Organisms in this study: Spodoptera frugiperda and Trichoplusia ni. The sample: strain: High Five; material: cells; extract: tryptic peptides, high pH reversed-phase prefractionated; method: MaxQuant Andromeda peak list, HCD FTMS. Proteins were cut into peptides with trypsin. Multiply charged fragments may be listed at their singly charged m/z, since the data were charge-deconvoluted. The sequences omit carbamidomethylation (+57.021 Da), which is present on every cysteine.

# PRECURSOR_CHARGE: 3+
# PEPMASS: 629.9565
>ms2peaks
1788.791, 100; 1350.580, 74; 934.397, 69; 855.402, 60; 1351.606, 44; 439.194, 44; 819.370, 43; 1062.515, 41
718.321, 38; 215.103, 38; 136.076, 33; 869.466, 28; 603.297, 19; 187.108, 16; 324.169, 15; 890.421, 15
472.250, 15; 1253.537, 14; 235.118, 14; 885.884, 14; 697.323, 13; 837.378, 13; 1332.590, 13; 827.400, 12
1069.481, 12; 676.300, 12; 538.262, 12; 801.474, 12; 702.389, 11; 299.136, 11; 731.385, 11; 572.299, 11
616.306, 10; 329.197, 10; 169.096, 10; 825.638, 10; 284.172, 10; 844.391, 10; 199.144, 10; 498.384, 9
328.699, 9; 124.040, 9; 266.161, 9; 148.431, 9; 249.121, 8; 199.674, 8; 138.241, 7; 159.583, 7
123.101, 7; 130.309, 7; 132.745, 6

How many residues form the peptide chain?
17 residues.

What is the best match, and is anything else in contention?
VN(+0.98)SVHPGYVDTDMTSHK (very high, 98%)

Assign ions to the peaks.
284.172 is y2; 472.250 is y4; 603.297 is y5; 718.321 is y6; 819.370 is y7; 934.397 is y8; 1253.537 is y11; 1350.580 is y12; 837.378 is y15^2; 1788.791 is y16; 215.103 is b2; 538.262 is b5; 855.402 is b8; 1069.481 is b10; 266.161 is y2-H2O; 1332.590 is y12-H2O; 885.884 is y16-H2O^2; 187.108 is a2; 827.400 is a8; 235.118 is internal HP; 324.169 is internal SVH; 439.194 is internal N(+0.98)SVH; 136.076 is imm(Y)

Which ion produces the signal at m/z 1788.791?
At m/z 1788.791: y16, corresponding to the last 16 residues (NSVHPGYVDTDMTSHK), charge 1+.